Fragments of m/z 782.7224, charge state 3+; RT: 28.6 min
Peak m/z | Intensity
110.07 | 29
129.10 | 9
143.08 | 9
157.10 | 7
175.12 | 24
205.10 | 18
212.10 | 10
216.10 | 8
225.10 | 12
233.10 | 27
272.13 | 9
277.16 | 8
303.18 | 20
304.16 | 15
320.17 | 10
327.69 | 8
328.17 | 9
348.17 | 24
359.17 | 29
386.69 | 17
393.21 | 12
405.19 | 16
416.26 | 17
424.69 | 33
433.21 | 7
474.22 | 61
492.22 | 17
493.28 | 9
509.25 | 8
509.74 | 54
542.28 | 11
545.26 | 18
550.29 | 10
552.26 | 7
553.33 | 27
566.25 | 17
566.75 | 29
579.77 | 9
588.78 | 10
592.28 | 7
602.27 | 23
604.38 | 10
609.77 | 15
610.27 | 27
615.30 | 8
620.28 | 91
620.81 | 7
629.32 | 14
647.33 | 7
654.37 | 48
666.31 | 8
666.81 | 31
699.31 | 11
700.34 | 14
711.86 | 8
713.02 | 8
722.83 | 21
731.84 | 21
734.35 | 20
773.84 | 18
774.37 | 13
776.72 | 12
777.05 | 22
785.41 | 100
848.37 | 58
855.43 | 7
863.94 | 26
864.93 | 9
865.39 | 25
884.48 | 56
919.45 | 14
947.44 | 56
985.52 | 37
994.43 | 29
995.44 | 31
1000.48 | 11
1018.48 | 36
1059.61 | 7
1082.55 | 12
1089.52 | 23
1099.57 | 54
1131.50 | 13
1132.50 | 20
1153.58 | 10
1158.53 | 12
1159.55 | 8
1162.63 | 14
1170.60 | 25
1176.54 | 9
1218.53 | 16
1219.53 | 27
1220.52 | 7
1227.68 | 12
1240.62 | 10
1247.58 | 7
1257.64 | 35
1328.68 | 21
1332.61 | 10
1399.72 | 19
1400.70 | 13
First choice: (pyro)-QVHGSQPMVAASANTVMTHIQR - confident
Elemental formula: C98H160N32O31S2
Monoisotopic mass: 2345.1369 Da
Intensity explained: 68%
Bonds covered: 19 of 21
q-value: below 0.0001
Protein's organism: Cellulophaga lytica
Order not fixed by the main ion series: Q1-H3
Explained peaks:
110.07 imm(H)
143.08 int(AA)
175.12 y1
216.10 int(SQ)
277.16 y4++
303.18 y2
320.17 a3
327.69 y5++
328.17 int(PMV)
348.17 b3
359.17 b7++
393.21 y6++
405.19 b4
416.26 y3
424.69 b8++
474.22 b9++
492.22 b5
509.74 b10++
545.26 b11++
550.29 y9++
553.33 y4
579.77 b12-H2O++
588.78 b12++
592.28 a6
602.27 b6-H2O
615.30 b13-H2O++
620.28 b6
620.81 y11-NH3++
629.32 y11++
654.37 y5
722.83 b15-H2O++
731.84 b15++
776.72 parent-H2O+++
777.05 parent-NH3+++
785.41 y6
848.37 b8
855.43 y16-NH3++
863.94 y16++
884.48 y7
919.45 y17-NH3++
947.44 b9
985.52 y8
1018.48 b10
1082.55 y9-NH3
1089.52 b11
1099.57 y9
1153.58 y10-NH3
1158.53 b12-H2O
1170.60 y10
1176.54 b12
1240.62 y11-NH3
1247.58 b13
1257.64 y11
1328.68 y12
1399.72 y13
Likely interfering peptide: TMLSHEMGLMEER, charge 2, m/z 782.35; its peaks: b2 233.10, y2 304.16, y3 433.21, b6 699.31, y6 734.35, y7 865.39, y8 994.43, b10 1131.50, y10 1218.53

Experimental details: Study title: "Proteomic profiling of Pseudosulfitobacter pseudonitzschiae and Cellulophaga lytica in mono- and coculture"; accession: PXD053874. Organisms in this study: Cellulophaga lytica and Pseudosulfitobacter pseudonitzschiae. Sample conditions: material: cells from agar colonies; medium: RMAR agar (1.2% agar). Proteins were digested with trypsin. Precursors were fragmented using HCD; instrument: Orbitrap Exploris 480.